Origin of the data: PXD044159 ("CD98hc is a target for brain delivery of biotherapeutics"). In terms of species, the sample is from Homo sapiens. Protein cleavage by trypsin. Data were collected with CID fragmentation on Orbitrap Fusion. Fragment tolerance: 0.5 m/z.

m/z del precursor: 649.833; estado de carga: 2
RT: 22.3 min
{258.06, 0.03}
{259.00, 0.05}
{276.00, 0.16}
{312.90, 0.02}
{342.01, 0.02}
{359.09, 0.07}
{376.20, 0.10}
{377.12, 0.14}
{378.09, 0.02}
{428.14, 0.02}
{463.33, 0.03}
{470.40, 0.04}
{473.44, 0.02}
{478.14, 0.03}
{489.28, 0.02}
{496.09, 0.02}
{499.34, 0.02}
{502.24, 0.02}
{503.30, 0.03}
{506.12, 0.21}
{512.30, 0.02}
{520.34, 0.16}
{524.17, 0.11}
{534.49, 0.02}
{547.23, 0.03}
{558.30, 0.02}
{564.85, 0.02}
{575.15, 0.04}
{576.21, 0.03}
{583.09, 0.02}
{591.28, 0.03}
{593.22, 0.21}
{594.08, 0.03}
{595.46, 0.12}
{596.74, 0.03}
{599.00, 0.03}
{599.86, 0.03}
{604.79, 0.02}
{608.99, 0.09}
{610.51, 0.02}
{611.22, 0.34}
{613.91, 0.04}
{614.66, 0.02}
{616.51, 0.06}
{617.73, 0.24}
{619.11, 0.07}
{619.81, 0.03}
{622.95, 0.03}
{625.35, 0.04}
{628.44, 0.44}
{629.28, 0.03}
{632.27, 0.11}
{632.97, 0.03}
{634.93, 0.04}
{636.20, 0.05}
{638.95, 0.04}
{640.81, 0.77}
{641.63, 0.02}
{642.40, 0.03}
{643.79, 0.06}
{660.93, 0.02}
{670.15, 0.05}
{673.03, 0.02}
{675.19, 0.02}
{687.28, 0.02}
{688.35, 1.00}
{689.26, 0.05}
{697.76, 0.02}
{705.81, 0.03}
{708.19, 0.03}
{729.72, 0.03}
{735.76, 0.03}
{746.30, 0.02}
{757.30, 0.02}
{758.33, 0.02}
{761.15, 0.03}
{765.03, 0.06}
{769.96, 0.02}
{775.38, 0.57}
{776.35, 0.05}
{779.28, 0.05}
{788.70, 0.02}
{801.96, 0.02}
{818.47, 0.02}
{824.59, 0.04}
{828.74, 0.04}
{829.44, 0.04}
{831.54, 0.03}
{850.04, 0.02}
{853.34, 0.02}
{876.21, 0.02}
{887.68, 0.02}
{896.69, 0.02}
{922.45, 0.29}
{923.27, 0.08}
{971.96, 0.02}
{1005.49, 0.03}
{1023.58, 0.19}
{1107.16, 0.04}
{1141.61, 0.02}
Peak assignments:
y(1) +K(+229.16)	376.20
y(2) +S	463.33
y(3) +G	520.34
y(4) +A	591.28
y(5) +P	688.35
y(6) +S	775.38
y(7) +F	922.45
y(8) +T	1023.58
b(2) +M(+15.99)Q	276.00
b(3) +T	377.12
b(4) +F	524.17
b(5) +S	611.22
b(6) +P	708.19
b(7) +A	779.28
y(8)-H2O	1005.49
b(2)-H2O	258.06
b(2)-NH3	259.00
b(4)-H2O	506.12
b(5)-H2O	593.22
prec-H2O++	640.81
b(3) isotope	378.09
y(5) isotope	689.26
y(6) isotope	776.35
Possible identities:
1. M(+15.99)QTFSPAGSK(+229.16) (confidence 0.99)
Modifications: oxidation on M1 and a TMT 6/10/11-plex tag on K10
Chemical formula: C53[13C]4H92N13[15N]O18S
Theoretical neutral mass: 1297.6539 Da
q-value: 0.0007
Source protein: Laminin subunit alpha-5 (LAMA5, O15230)
Position in protein: 2472-2481
Observed mass: 1297.651 Da